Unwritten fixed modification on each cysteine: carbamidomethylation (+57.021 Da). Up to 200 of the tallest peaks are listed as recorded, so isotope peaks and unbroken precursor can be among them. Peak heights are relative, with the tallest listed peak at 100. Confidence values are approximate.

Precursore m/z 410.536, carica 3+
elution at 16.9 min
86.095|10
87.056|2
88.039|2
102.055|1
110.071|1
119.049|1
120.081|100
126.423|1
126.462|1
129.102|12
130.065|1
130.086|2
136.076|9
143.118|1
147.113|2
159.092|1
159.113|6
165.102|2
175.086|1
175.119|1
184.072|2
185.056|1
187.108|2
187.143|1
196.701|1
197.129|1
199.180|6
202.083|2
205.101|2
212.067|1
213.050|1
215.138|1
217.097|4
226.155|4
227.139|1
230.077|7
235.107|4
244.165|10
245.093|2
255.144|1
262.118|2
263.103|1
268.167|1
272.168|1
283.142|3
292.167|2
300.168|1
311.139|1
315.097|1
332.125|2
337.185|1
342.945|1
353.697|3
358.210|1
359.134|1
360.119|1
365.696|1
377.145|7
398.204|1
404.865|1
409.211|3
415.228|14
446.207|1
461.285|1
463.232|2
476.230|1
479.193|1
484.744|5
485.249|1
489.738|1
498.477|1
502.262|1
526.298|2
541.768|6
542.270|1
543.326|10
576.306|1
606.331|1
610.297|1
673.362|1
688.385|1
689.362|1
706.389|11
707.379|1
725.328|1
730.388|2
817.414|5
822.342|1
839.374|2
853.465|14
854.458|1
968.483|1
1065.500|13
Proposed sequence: FNDFYKGNPK (99%)
PTMs: none
Theoretical neutral mass: 1228.5877 Da
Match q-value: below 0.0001
Residues whose order the peaks leave open: none
Assigned peaks: 147.11 [y1]; 244.17 [y2]; 358.21 [y3]; 415.23 [y4]; 543.33 [y5]; 272.17 [y5++]; 706.39 [y6]; 353.70 [y6++]; 968.48 [y8]; 484.74 [y8++]; 541.77 [y9++]; 262.12 [b2]; 377.15 [b3]; 129.10 [y1-H2O]; 130.09 [y1-NH3]; 226.16 [y2-H2O]; 227.14 [y2-NH3]; 398.20 [y4-NH3]; 526.30 [y5-NH3]; 689.36 [y6-NH3]; 476.23 [y8-NH3++]; 1065.50 [y9-NH3]; 245.09 [b2-NH3]; 359.13 [b3-H2O]; 360.12 [b3-NH3]; 202.08 [int ND-CO]; 230.08 [int ND]; 235.11 [int DF-CO]; 263.10 [int DF]; 283.14 [int FY-CO]; 292.17 [int YK]; 300.17 [int KGN]; 311.14 [int FY]; 463.23 [int YKGN]; 87.06 [imm(N)]; 88.04 [imm(D)]; 120.08 [imm(F)]; 136.08 [imm(Y)]; 485.25 [y8++ iso1]; 542.27 [y9++ iso1]

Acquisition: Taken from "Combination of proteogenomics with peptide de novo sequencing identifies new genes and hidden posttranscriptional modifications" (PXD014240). The biological material was derived from Sordaria macrospora. Conditions of this sample: strain: R19027 (wild type); genotype: wild type; genome: PRJNA391581; material: mycelium; time: 7 days; medium: BMM liquid medium; method: trypsin digestion, pH 8. enzyme=trypsin.